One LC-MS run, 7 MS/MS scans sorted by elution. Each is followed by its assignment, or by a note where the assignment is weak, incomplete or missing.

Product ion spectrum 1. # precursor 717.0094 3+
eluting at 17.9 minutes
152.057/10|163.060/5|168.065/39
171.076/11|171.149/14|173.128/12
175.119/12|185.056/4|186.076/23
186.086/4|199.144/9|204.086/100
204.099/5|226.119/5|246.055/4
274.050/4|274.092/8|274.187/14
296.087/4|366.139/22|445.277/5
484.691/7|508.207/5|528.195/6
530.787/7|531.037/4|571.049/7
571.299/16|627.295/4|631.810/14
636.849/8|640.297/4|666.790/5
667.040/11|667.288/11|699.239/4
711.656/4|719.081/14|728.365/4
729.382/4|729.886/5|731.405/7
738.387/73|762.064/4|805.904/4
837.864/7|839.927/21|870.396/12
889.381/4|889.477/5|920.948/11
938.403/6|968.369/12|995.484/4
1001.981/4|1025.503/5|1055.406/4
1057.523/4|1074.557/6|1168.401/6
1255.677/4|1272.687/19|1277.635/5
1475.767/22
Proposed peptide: VVANGTGTQGQLK, glycosylated (about 876 Da of glycan, composition uncertain)
Match confidence: 90%
Marked peaks: y_4 = 445.277; y_7 +GTQ = 731.405; y_9 +GT = 889.477; y_11 +AN = 1074.557; b_2 +VV = 199.144; y_11-17 = 1057.523; b_11-18 = 995.484; a_2 = 171.149; HexNAc-2H2O oxonium = 168.065; HexNAc-H2O oxonium = 186.076; HexNAc oxonium = 204.086; HexHexNAc oxonium = 366.139; Hex2HexNAc oxonium = 528.195; Y0^2+ = 636.849; Y1^2+ = 738.387; Y2^2+ = 839.927; Y3^2+ = 920.948; Y4^2+ = 1001.981; Y0 = 1272.687; Y1 = 1475.767; internal AN = 186.086

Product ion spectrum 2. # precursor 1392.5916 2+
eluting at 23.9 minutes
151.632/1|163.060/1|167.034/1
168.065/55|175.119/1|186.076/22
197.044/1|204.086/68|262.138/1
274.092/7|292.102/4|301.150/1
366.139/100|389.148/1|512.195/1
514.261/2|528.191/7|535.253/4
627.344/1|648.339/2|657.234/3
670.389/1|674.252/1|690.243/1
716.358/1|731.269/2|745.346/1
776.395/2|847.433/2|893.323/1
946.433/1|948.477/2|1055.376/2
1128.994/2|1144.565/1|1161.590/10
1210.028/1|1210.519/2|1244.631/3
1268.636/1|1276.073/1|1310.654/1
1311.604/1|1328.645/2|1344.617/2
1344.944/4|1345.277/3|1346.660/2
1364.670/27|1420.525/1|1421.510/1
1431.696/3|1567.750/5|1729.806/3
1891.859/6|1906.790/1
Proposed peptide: NVTAQIC(cam)IDK carrying about 1623 Da of N-glycan of unsettled composition
Match confidence: 90%
Marked peaks: y_2 +DK = 262.138; y_4 +C(cam)I = 535.253; y_5 +I = 648.339; y_6 +Q = 776.395; y_7 +A = 847.433; y_8 +T = 948.477; b_5 = 514.261; b_6 +I = 627.344; HexNAc-2H2O oxonium = 168.065; HexNAc-H2O oxonium = 186.076; HexNAc oxonium = 204.086; HexHexNAc oxonium = 366.139; Hex2HexNAc oxonium = 528.191; Y4^2+ = 946.433; Y0 = 1161.590; Y1 = 1364.670; Y2 = 1567.750; Y3 = 1729.806; Y4 = 1891.859; internal TAQ = 301.150; internal C(cam)ID = 389.148

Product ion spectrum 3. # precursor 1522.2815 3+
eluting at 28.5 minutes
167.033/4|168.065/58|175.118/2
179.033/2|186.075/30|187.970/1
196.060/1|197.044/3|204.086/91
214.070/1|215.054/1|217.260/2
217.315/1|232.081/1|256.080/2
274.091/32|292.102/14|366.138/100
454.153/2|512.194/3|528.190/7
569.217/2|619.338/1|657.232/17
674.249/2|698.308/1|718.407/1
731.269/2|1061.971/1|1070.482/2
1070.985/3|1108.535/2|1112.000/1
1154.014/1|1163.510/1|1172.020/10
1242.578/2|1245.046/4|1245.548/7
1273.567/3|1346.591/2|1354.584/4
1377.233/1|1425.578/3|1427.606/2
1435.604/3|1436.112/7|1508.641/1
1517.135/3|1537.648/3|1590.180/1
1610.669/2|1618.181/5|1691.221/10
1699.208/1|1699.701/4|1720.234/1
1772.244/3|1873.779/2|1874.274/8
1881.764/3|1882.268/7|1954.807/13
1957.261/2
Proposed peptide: SDAVSHTGN(HexNAc5Hex6Fuc1NeuAc1)YTC(cam)EVTELTR
Match confidence: 90%
Marked peaks: y_1 +R = 175.118; y_5 = 619.338; y_6 +V = 718.407; y_9 +TC(cam)E = 1108.535; b_7 = 698.308; HexNAc-2H2O oxonium = 168.065; HexNAc-H2O oxonium = 186.075; HexNAc oxonium = 204.086; NeuAc-H2O oxonium = 274.091; NeuAc oxonium = 292.102; HexHexNAc oxonium = 366.138; HexHexNAcFuc oxonium = 512.194; Hex2HexNAc oxonium = 528.190; HexHexNAcNeuAc oxonium = 657.232; Y0^2+ = 1070.482; Y1^2+ = 1172.020; Y1+Fuc^2+ = 1245.046; Y2^2+ = 1273.567; Y2+Fuc^2+ = 1346.591; Y3^2+ = 1354.584; Y4^2+ = 1435.604; Y0^2+ M+1 = 1070.985; Y1+Fuc^2+ M+1 = 1245.548; Y4^2+ M+1 = 1436.112

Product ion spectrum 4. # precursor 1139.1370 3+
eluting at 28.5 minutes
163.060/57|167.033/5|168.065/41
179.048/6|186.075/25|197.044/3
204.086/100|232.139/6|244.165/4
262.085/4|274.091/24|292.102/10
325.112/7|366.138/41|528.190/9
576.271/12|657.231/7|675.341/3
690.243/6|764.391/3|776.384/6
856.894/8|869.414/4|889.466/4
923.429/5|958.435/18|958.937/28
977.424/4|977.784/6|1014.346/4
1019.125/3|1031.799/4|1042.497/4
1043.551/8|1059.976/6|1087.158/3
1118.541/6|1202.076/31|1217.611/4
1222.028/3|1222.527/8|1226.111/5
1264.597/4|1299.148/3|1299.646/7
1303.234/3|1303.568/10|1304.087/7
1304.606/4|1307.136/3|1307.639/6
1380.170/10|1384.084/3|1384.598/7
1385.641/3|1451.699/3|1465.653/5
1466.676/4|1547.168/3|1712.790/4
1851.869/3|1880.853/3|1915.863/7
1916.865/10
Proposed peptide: NM(ox)SFVNDLTVTQDGR with an N-glycan of about 1703 Da, composition not settled
Match confidence: 90%
Marked peaks: y_2 +GR = 232.139; y_5 +TQD = 576.271; y_6 +V = 675.341; y_7 +T = 776.384; y_8 +L = 889.466; y_10 +ND = 1118.541; y_11 +V = 1217.611; y_13 +SF = 1451.699; b_2 +NM(ox) = 262.085; HexNAc-2H2O oxonium = 168.065; HexNAc-H2O oxonium = 186.075; HexNAc oxonium = 204.086; HexHexNAc oxonium = 366.138; Hex2HexNAc oxonium = 528.190; Y0^2+ = 856.894; Y1^2+ = 958.435; Y2^2+ = 1059.976; Y4^2+ = 1222.028; Y0 = 1712.790; Y1 = 1915.863; Y1^2+ M+1 = 958.937; Y4^2+ M+1 = 1222.527; Y1 M+1 = 1916.865

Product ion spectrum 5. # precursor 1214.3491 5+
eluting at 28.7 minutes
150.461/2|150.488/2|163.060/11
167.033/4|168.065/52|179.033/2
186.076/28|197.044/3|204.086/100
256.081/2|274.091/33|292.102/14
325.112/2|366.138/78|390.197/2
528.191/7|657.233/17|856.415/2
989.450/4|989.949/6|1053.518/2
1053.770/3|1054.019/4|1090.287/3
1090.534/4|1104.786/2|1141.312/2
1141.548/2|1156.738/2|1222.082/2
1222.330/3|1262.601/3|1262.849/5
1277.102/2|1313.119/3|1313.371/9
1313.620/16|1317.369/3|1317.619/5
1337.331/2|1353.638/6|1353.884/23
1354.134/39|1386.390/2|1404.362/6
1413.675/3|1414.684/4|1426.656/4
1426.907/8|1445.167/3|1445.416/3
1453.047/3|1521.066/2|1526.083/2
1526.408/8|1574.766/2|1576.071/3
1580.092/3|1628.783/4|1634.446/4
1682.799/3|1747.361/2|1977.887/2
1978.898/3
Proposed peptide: not identified

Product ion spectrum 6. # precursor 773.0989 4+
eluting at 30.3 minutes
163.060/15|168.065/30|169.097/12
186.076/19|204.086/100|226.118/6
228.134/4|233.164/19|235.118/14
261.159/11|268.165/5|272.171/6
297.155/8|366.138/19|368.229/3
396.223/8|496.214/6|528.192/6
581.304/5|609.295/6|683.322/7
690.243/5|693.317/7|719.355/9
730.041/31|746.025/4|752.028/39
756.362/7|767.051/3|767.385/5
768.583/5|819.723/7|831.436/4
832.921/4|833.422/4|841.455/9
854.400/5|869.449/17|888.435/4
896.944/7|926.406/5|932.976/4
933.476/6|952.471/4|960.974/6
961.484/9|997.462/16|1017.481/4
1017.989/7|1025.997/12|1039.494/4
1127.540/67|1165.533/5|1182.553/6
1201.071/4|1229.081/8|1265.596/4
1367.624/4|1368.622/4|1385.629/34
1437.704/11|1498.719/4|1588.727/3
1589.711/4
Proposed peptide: FLSSSPHLPPSSYFN(HexNAc2Hex3Fuc1)ASGR
Match confidence: 90%
Marked peaks: y_11 = 1182.553; y_18^2+ = 952.471; b_2 +FL = 261.159; b_7 = 756.362; b_8 +L = 869.449; y_11-17 = 1165.533; a_2 = 233.164; a_8 = 841.455; HexNAc-2H2O oxonium = 168.065; HexNAc-H2O oxonium = 186.076; HexNAc oxonium = 204.086; HexHexNAc oxonium = 366.138; Hex2HexNAc oxonium = 528.192; Y1^3+ = 752.028; Y2^3+ = 819.723; Y0^2+ = 1025.997; Y1^2+ = 1127.540; Y2^2+ = 1229.081; internal PH = 235.118; internal YFNA = 496.214

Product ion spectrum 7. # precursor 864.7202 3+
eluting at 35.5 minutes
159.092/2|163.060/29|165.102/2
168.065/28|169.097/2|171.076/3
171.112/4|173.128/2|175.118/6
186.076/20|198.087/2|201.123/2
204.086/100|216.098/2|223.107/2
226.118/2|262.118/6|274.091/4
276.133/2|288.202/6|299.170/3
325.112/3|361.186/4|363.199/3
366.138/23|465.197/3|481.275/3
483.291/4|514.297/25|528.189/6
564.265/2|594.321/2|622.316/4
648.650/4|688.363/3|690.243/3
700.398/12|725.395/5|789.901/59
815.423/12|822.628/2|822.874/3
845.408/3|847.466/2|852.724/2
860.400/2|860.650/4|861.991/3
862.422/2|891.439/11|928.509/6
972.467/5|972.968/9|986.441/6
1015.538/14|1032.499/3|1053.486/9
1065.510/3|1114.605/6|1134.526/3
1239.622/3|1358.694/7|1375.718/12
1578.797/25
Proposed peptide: FNVSLDSVPELR plus an N-glycan near 1216 Da; its composition is open
Match confidence: 90%
Marked peaks: y_1 +R = 175.118; y_2 +L = 288.202; y_4 +PE = 514.297; y_6 +SV = 700.398; y_7 +D = 815.423; y_8 +L = 928.509; y_9 +S = 1015.538; y_10 +V = 1114.605; b_2 +FN = 262.118; b_3 +V = 361.186; b_8 = 862.422; b_8-17 = 845.408; HexNAc-2H2O oxonium = 168.065; HexNAc-H2O oxonium = 186.076; HexNAc oxonium = 204.086; HexHexNAc oxonium = 366.138; Hex2HexNAc oxonium = 528.189; Y3^3+ = 648.650; Y0^2+ = 688.363; Y1^2+ = 789.901; Y2^2+ = 891.439; Y3^2+ = 972.467; Y4^2+ = 1053.486; Y5^2+ = 1134.526; Y0 = 1375.718; Y1 = 1578.797; internal SL-28 = 173.128; internal SL = 201.123; Y3^2+ M+1 = 972.968

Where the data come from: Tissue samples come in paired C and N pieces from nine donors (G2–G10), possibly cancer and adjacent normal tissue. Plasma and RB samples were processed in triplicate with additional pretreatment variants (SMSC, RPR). The digestion used trypsin. Fragmentation used: HCD.